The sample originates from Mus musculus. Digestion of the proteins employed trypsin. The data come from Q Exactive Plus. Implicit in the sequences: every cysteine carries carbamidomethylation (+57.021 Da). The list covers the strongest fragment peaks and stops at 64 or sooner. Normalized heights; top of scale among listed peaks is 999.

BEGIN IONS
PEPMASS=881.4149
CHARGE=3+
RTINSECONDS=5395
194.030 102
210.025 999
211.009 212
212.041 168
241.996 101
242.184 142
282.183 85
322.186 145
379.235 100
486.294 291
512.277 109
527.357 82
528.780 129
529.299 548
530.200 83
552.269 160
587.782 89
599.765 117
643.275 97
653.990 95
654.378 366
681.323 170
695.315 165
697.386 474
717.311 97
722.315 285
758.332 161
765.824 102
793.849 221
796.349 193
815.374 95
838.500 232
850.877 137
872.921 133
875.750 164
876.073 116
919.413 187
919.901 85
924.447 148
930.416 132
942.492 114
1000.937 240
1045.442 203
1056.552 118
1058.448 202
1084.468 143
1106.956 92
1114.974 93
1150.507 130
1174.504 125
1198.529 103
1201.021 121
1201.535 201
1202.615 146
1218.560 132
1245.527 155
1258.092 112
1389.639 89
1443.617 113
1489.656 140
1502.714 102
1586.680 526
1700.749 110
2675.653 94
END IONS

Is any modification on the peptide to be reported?
The answer is no.

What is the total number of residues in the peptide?
Residues: 22.

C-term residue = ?
Arginine, written R.

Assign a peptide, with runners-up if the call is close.
KLTALDYHNPSGFNCKDETEFR - very high

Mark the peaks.
  1586.680 y13
  1000.937 y16++
  793.849 y13++
  1058.448 y17++
  796.349 y6
  919.413 y15++
  681.323 y5
  875.750 precursor-NH3+++
  552.269 y4
  924.447 y7
  322.186 y2
  1084.468 y8
  242.184 b2
  1489.656 y12
  850.877 y14++
  1150.507 y19++
  528.780 b9++
  1201.021 y20++
  1056.552 b9
  599.765 y9++
  942.492 b8
  1700.749 y14
  1198.529 y9
  1114.974 y18++
  530.200 int DYHN
  527.357 b5

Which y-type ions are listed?
y2, y4, y5, y6, y7, y8, y9, y12, y13, y14, y15, y16, y17, y18, y19 and y20.

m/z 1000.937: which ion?
The ion y16++ accounts for m/z 1000.937: the last 16 residues (YHNPSGFNCKDETEFR), charge 2+.